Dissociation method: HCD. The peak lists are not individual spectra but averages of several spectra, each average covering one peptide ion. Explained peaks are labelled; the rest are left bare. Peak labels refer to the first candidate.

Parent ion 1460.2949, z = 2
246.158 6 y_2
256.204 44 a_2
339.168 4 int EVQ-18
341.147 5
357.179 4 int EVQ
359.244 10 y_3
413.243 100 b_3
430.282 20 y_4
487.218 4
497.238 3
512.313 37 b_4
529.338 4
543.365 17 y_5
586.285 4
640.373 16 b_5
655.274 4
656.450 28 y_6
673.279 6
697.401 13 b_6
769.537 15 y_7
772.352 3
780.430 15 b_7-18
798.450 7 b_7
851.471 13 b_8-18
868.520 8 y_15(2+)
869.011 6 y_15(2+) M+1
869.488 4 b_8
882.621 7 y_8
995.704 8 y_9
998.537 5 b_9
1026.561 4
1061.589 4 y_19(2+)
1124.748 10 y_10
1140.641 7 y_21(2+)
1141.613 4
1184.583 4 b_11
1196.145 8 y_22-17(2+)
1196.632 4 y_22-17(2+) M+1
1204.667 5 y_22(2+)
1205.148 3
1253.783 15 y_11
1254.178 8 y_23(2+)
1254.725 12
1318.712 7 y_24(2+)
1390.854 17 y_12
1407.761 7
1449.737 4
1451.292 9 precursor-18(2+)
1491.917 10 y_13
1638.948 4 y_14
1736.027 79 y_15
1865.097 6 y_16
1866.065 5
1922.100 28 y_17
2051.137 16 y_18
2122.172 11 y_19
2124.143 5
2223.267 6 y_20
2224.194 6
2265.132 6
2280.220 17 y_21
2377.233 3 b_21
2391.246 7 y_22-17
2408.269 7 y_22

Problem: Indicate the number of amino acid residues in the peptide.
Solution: 26 residues.

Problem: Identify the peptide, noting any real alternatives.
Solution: {"(cam)-IIEVQGTAEGEPFTHEELLILLALAR": 0.99}